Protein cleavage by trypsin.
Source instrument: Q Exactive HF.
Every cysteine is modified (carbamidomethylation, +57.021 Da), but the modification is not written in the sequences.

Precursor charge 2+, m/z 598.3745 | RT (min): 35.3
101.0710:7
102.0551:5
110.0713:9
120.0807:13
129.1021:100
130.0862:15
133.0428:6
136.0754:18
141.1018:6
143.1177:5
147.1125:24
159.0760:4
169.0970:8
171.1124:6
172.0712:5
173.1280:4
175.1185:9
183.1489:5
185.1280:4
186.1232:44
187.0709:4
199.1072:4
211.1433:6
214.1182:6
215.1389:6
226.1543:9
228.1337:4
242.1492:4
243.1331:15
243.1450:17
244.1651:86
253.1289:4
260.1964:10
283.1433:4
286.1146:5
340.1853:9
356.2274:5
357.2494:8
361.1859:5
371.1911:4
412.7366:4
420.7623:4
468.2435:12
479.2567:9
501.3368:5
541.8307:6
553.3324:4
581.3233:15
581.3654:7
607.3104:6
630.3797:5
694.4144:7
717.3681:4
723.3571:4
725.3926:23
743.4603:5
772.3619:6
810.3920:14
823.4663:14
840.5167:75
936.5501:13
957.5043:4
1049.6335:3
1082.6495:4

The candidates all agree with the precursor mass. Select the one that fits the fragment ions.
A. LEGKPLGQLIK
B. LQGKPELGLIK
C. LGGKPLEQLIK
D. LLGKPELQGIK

C, that is, LGGKPLEQLIK. Matched ions (b and y): 9 for A, 8 for B, 15 for C and 6 for D.

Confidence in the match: 99%
Ion assignments:
imm(Q): 101.0710
imm(E): 102.0551
y1-H2O: 129.1021
y1-NH3: 130.0862
a2: 143.1177
y1: 147.1125
b2: 171.1124
b3: 228.1337
internal-GGK: 243.1450
y2: 260.1964
internal-PLE: 340.1853
b4: 356.2274
internal-LEQ: 371.1911
y7^2: 420.7623
internal-PLEQ: 468.2435
y4: 501.3368
y10^2: 541.8307
y5: 630.3797
internal-PLEQLI: 694.4144
y6: 743.4603
b8: 823.4663
y7: 840.5167
b9: 936.5501
b10: 1049.6335
y10: 1082.6495